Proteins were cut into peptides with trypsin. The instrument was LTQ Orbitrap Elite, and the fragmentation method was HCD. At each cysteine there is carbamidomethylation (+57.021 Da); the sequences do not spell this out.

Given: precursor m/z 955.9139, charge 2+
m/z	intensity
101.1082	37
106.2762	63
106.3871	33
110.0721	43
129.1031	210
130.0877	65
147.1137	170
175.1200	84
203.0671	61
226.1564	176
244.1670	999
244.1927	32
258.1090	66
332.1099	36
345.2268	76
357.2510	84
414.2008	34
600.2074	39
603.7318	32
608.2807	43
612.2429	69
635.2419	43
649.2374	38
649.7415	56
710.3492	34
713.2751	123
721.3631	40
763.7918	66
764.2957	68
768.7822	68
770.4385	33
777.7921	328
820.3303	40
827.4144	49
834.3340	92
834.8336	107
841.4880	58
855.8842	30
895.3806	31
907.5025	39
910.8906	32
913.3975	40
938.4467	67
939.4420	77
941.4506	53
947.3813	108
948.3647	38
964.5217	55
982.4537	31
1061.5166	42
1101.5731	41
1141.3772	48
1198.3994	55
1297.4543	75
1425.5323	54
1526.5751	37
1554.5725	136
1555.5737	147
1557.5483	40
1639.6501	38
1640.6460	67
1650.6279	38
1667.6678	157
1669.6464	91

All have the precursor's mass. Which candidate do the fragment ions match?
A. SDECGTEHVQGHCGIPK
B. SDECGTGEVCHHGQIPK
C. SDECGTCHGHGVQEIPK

C

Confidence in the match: 99%
Annotation: 147.1137 (y1), 244.1670 (y2), 357.2510 (y3), 770.4385 (y7), 907.5025 (y8), 964.5217 (y9), 1101.5731 (y10), 710.3492 (y13^2), 203.0671 (b2), 332.1099 (b3), 1141.3772 (b10), 1198.3994 (b11), 1297.4543 (b12), 649.2374 (b12^2), 1425.5323 (b13), 713.2751 (b13^2), 1554.5725 (b14), 777.7921 (b14^2), 1667.6678 (b15), 834.3340 (b15^2), 129.1031 (y1-H2O), 130.0877 (y1-NH3), 226.1564 (y2-H2O), 768.7822 (b14-H2O^2), 1650.6279 (b15-NH3), 1526.5751 (a14), 258.1090 (QE internal), 414.2008 (GVQE internal), 101.1082 (immonium K), 110.0721 (immonium H), 649.7415 (b12^2 13C), 834.8336 (b15^2 13C), 1555.5737 (b14 13C)